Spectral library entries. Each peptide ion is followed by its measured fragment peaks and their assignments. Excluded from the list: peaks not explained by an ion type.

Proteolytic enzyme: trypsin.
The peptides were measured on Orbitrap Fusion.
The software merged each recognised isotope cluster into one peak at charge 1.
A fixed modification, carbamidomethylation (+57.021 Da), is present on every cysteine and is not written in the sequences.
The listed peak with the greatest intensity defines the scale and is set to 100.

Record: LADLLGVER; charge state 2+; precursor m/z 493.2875
157.134	88	a2+
175.119	48	y1+
185.129	51	b2+
201.123	27	int DL-CO
229.119	32	int DL
287.134	11	y2-NH3+
300.155	80	b3+
460.251	100	y4+
573.337	65	y5+
686.416	44	y6+
801.450	88	y7+
872.474	28	y8+
Certainty: 0.99